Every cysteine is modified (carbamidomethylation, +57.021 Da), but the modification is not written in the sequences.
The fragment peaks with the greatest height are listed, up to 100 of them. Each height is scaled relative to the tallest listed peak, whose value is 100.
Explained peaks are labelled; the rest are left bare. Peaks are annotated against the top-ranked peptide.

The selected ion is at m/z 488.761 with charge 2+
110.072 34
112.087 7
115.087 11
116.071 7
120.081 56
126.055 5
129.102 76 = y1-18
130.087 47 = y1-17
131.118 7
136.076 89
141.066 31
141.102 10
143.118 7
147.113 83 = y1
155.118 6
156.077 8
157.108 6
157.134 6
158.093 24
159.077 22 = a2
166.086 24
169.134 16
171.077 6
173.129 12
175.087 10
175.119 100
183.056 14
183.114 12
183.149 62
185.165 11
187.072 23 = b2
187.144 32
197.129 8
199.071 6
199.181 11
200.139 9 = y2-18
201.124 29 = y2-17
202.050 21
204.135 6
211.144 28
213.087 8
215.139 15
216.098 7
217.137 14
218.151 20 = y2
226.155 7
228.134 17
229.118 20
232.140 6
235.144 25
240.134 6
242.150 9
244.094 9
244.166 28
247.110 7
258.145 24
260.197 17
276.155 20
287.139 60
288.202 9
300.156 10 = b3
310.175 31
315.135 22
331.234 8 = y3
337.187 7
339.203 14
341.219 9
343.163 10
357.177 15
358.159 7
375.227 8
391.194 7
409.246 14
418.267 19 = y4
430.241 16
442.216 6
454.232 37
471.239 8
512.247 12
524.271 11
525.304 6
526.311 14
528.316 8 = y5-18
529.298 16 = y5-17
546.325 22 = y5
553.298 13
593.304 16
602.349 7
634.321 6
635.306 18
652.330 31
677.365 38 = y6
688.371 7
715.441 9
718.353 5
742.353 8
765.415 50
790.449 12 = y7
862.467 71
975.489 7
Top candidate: ADLMQSLAK (99%)
Modified residues: none
Elemental formula: C41H73N11O14S
Calculated monoisotopic mass: 975.5059 Da
Share of listed intensity explained: 23%
Bond coverage: 7 of 8
Measured neutral mass: 975.507 Da
Order taken from the database: A1-D2

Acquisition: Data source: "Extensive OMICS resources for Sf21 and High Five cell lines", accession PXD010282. Organisms in this study: Spodoptera frugiperda and Trichoplusia ni. Proteolysis was carried out with trypsin. Fragment peaks have been charge-reduced to 1+ wherever their charge could be determined.